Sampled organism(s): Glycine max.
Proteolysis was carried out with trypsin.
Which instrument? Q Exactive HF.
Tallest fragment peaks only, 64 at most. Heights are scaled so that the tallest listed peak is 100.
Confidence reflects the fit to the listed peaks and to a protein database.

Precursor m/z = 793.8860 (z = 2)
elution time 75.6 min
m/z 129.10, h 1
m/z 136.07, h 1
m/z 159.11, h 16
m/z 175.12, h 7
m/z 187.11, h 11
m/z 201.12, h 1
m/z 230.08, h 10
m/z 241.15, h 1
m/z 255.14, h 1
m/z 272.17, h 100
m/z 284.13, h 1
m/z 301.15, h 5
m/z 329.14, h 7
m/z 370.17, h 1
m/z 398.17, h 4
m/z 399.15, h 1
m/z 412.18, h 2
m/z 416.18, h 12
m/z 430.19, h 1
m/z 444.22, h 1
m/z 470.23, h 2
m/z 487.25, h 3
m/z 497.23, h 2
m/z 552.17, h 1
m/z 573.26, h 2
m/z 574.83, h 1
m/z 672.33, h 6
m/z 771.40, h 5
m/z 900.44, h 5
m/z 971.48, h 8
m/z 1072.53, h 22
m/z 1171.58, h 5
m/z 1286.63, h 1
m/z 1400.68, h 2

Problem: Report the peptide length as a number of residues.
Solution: The peptide has 15 residues.

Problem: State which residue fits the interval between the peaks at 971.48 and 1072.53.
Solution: The gap amounts to 101.05; the matching residue is threonine (T) at residue mass 101.05.

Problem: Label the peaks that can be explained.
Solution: y1 175.12 | y2 272.17 | y4 444.22 | y5 573.26 | y6 672.33 | y7 771.40 | y8 900.44 | y9 971.48 | y10 1072.53 | y11 1171.58 | y12 1286.63 | y13 1400.68 | b2 187.11 | b3 301.15 | b4 416.18 | y2-NH3 255.14 | y3-NH3 370.17 | b3-NH3 284.13 | b4-H2O 398.17 | b4-NH3 399.15 | b5-H2O 497.23 | a2 159.11 | int VT 201.12 | int ND 230.08 | int VND 329.14 | int NDVT 430.19

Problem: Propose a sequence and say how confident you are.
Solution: SVNDVTAEVVEGDPR (99%)

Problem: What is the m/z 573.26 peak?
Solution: The peak at m/z 573.26 is the ion y5, which here means the last 5 residues (EGDPR), charge 1+.

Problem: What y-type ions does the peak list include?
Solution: y1, y2, y4, y5, y6, y7, y8, y9, y10, y11, y12 and y13.